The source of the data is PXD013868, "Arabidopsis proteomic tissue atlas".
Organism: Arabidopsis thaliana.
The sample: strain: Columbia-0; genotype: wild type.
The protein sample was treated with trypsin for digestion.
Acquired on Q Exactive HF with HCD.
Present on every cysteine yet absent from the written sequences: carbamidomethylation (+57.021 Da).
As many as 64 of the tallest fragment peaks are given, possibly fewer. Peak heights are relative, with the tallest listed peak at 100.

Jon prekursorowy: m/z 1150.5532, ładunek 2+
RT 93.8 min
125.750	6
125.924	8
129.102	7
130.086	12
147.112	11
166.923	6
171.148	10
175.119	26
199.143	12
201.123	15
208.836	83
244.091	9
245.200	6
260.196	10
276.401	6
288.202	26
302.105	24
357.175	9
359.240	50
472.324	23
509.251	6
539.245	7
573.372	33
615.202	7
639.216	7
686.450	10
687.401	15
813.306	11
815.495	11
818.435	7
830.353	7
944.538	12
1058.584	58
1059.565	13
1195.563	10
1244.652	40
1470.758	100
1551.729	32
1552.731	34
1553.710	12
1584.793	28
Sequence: VVENNCNPEWNEELTLALR (near certain)
Modified residues: only the fixed ones
Elemental formula: C98H154N28O34S
Monoisotopic mass: 2299.0903 Da
Backbone bonds with an ion: 13 of 18
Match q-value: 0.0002
Fragment annotation:
125.750	6 = ?
125.924	8 = ?
129.102	7 = ?
130.086	12 = ?
147.112	11 = ?
166.923	6 = ?
171.148	10 = a2
175.119	26 = y1
199.143	12 = b2
201.123	15 = ?
208.836	83 = ?
244.091	9 = EN internal
245.200	6 = ?
260.196	10 = ?
276.401	6 = ?
288.202	26 = y2
302.105	24 = ?
357.175	9 = ?
359.240	50 = y3
472.324	23 = y4
509.251	6 = ?
539.245	7 = b5-17
573.372	33 = y5
615.202	7 = ?
639.216	7 = ?
686.450	10 = y6
687.401	15 = ?
813.306	11 = b7-17
815.495	11 = y7
818.435	7 = ?
830.353	7 = b7
944.538	12 = y8
1058.584	58 = y9
1059.565	13 = ?
1195.563	10 = ?
1244.652	40 = y10
1470.758	100 = y12
1551.729	32 = ?
1552.731	34 = ?
1553.710	12 = ?
1584.793	28 = y13